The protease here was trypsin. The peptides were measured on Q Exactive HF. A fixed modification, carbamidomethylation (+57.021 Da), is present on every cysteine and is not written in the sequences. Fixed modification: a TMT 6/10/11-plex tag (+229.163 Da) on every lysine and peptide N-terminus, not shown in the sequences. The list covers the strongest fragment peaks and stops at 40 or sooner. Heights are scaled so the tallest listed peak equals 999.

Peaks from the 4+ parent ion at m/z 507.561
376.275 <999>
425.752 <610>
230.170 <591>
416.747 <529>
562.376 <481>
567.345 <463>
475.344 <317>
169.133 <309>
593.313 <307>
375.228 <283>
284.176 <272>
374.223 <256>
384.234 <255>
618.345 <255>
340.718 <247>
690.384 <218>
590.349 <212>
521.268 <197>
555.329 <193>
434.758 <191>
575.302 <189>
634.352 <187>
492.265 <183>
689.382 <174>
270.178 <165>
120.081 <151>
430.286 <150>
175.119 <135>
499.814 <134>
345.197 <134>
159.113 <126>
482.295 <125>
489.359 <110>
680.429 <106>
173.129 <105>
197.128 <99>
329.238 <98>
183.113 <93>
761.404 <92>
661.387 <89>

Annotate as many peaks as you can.
230.17 cleaved tag, 284.18 b3++, 329.24 b1, 340.72 b4++, 375.23 b5-H2O++, 376.28 y1, 384.23 b5++, 425.75 b6-H2O++, 430.29 b2, 434.76 b6++, 475.34 y2, 482.30 b7-H2O++, 555.33 b8++, 562.38 y3, 567.35 b3, 680.43 b4

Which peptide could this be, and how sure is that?
VTHLSTLQVGSLSVK, probability 0.99